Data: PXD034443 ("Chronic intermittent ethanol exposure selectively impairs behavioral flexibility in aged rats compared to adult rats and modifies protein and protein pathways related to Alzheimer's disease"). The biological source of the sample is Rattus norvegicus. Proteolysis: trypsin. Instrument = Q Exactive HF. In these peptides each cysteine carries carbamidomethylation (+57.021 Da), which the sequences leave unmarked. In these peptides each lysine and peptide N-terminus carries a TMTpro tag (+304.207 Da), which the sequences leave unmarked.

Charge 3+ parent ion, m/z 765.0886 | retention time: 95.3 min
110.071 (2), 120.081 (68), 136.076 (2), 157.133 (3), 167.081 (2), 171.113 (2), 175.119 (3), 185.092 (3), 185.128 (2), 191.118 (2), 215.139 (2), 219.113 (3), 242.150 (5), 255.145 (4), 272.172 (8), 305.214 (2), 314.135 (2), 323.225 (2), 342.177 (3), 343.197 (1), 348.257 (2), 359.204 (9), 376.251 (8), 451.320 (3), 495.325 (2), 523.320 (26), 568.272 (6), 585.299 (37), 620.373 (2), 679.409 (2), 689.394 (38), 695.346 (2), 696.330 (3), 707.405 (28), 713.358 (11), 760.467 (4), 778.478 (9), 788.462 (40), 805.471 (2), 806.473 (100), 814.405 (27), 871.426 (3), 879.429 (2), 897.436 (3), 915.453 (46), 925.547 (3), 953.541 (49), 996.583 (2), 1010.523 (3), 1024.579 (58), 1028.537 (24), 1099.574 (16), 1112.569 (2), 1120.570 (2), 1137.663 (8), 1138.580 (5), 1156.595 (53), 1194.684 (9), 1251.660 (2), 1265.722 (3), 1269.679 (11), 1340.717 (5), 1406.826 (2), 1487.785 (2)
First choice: AFPSVFAIGALTTQPESPR [99%]
Precursor mass error: +0.0 ppm
Observed mass: 2292.244 Da
Specificity: one end was not made by the enzyme
Peaks accounted for: 120.081 imm(F), 157.133 internal AI-CO, 167.081 internal PS-H2O, 171.113 internal IG, 175.119 y1, 185.092 internal PS, 185.128 internal AI, 191.118 internal FA-CO, 215.139 internal LT, 219.113 internal FA, 242.150 internal AIG, 255.145 y2-NH3, 272.172 y2, 305.214 tag ion, 314.135 internal PES, 342.177 y3-NH3, 343.197 internal GALT, 348.257 a1, 359.204 y3, 376.251 b1, 495.325 a2, 523.320 b2, 568.272 y5-NH3, 585.299 y5, 620.373 b3, 679.409 a4, 689.394 b4-H2O, 695.346 y6-H2O, 696.330 y6-NH3, 707.405 b4, 713.358 y6, 778.478 a5, 788.462 b5-H2O, 806.473 b5, 814.405 y7, 897.436 y8-H2O, 915.453 y8, 925.547 a6, 953.541 b6, 996.583 a7, 1010.523 y9-H2O, 1024.579 b7, 1028.537 y9, 1099.574 y10, 1137.663 b8, 1138.580 y11-H2O, 1156.595 y11, 1194.684 b9, 1251.660 y12-H2O, 1265.722 b10, 1269.679 y12, 1340.717 y13, 1487.785 y14